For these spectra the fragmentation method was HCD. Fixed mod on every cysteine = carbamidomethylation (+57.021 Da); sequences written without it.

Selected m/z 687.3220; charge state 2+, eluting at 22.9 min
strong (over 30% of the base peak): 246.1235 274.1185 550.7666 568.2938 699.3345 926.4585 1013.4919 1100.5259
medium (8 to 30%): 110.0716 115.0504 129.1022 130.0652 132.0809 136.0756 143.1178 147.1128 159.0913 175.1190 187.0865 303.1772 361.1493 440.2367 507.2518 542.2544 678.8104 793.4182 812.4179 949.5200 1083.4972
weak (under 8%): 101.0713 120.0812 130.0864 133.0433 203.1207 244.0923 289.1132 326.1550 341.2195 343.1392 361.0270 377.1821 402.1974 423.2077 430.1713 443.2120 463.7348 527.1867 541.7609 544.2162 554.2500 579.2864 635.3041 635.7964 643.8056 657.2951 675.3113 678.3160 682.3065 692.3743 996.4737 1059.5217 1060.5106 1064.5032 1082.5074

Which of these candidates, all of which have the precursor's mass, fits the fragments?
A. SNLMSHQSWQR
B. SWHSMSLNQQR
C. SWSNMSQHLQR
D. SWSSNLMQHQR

(D)

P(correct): 0.99
Peaks accounted for: 101.07 = Imm-Q, 110.07 = Imm-H, 159.09 = Imm-W, 175.12 = y1, 246.12 = a2, 274.12 = b2, 289.11 = internal SSN, 303.18 = y2, 343.14 = b3-H2O, 361.15 = b3, 402.20 = internal SSNL, 423.21 = y3-NH3, 430.17 = b4-H2O, 440.24 = y3, 463.73 = y7++, 507.25 = y8++, 541.76 = y9-H2O++, 542.25 = y9-NH3++, 544.22 = b5-H2O, 550.77 = y9++, 568.29 = y4, 643.81 = y10++, 657.30 = b6-H2O, 675.31 = b6, 678.32 = p-H2O++, 678.81 = p-NH3++, 682.31 = y5-NH3, 699.33 = y5, 812.42 = y6, 926.46 = y7, 996.47 = y8-NH3, 1013.49 = y8, 1082.51 = y9-H2O, 1083.50 = y9-NH3, 1100.53 = y9